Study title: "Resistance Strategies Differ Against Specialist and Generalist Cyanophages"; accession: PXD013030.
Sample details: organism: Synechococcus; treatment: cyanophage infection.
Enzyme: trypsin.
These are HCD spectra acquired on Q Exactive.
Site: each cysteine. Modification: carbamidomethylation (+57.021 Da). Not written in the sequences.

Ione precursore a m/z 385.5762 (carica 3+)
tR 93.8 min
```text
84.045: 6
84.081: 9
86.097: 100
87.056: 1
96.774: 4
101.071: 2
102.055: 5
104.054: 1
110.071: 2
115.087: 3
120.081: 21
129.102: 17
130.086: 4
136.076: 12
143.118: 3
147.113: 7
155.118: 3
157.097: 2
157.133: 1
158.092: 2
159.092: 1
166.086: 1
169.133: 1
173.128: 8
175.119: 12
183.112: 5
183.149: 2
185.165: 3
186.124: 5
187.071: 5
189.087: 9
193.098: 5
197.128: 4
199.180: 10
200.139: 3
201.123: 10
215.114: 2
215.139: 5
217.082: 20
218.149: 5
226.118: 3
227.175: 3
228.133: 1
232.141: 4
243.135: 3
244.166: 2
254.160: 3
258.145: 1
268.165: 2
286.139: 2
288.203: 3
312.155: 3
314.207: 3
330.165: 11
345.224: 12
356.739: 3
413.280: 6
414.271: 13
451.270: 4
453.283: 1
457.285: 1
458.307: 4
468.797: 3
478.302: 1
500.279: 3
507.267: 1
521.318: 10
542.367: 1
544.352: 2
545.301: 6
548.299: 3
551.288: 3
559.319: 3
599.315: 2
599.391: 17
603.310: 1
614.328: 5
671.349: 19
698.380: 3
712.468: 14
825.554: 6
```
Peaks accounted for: 84.045 E-H2O immonium, 84.081 K-NH3 immonium, 86.097 L/I immonium, 102.055 E immonium, 129.102 y1-H2O, 130.086 y1-NH3, 147.113 y1, 169.133 PV-CO internal, 173.128 a2, 183.112 b2-H2O, 186.124 GK internal, 189.087 SE-CO internal, 197.128 PV internal, 199.180 LL-CO internal, 200.139 y2-H2O, 201.123 b2, 215.139 EL-CO internal, 217.082 SE internal, 218.149 y2, 227.175 LL internal, 243.135 EL internal, 268.165 PVA internal, 312.155 b3-H2O, 330.165 b3, 356.739 y7++, 413.280 y8++, 414.271 y4, 468.797 y9-H2O++, 521.318 y10++, 542.367 y5, 599.391 y6, 712.468 y7, 825.554 y8
Candidate: LSELLGKPVAK [confident, 99%]
Chemical formula: C53H95N13O15
Monoisotopic mass: 1153.7071 Da
Matched intensity: 64%
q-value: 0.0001
Order taken from the database: P8-V9